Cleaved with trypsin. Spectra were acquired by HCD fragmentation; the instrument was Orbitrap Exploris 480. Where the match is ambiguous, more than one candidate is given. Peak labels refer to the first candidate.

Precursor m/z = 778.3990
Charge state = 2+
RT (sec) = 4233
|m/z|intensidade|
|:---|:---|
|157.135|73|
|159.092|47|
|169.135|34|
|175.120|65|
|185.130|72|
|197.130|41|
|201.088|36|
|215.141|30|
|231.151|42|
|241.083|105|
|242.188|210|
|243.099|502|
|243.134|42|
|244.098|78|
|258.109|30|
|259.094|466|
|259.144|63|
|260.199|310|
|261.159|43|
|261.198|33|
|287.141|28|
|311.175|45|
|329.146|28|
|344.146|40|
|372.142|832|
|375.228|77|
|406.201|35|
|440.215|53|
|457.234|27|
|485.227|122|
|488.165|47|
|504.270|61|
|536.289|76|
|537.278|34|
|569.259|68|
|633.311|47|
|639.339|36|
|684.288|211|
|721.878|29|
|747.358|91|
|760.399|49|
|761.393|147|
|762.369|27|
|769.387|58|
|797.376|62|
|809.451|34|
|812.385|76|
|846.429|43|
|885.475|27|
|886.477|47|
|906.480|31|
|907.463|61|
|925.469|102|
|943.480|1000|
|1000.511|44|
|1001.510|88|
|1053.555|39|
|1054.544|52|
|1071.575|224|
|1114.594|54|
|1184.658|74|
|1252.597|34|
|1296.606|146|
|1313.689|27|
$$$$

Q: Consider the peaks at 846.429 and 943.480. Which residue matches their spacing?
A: The separation is 97.051, consistent with proline (P) at residue mass 97.053.

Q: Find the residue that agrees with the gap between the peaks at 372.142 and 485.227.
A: The residue mass of leucine or isoleucine (L/I) is 113.084, which matches the gap of 113.085.

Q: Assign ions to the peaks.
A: 260.20 is y2, 375.23 is y3, 504.27 is y4, 633.31 is y5, 747.36 is y6, 846.43 is y7, 943.48 is y8, 1071.58 is y9, 536.29 is y9^2, 1184.66 is y10, 721.88 is y12^2, 243.10 is b2, 372.14 is b3, 485.23 is b4, 809.45 is b7, 1296.61 is b11, 242.19 is y2-H2O, 925.47 is y8-H2O, 1053.56 is y9-H2O, 1054.54 is y9-NH3, 344.15 is a3, 457.23 is a4, 169.14 is internal PV-CO, 197.13 is internal PV, 215.14 is internal EL-CO, 241.08 is internal EE-H2O, 243.13 is internal EL, 259.09 is internal EE, 311.18 is internal PVN, 440.22 is internal PVNE, 488.17 is internal NEED, 569.26 is internal PVNEE, 684.29 is internal PVNEED

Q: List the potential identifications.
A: (+42.01)-AEELKPVNEEDLK
Estimated confidence: firm
Alternatives: none in contention

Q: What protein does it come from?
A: CRAL-TRIO domain-containing protein (A0A8R2R2K7), residues 2 to 14.